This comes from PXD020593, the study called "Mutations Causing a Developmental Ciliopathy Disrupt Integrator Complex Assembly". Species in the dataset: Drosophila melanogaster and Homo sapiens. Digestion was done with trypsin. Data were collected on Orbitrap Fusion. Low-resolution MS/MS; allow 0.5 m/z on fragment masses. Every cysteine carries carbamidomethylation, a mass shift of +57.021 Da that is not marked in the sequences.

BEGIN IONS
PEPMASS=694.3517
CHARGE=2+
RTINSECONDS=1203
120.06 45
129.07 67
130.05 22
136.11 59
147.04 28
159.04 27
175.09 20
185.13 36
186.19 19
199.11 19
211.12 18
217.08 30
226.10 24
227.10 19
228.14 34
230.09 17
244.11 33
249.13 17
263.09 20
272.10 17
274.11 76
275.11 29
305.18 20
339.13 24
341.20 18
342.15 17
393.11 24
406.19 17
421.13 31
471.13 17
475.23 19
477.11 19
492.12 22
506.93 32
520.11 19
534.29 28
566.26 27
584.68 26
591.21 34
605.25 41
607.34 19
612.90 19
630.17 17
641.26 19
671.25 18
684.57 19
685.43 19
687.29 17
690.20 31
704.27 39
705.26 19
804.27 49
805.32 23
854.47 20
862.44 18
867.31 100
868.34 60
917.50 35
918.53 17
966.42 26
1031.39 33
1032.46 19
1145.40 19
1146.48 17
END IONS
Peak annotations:
mz,ion
129.07,y1-18
147.04,y1
226.10,b2-18
244.11,b2
339.13,b3-18
406.19,y3
471.13,b4
477.11,y4
566.26,b5-18
591.21,y5
690.20,y6
804.27,y7
805.32,y7 isotope
917.50,y8
918.53,y8 isotope
1031.39,y9
1032.46,y9 isotope
Rank 1: ENLNLNVNAMQK, probability 99%
Modifications: none; Intensity explained: 28%; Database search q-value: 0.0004; Organism: Drosophila melanogaster; Order not fixed by the main ion series: E1-N2, M10-Q11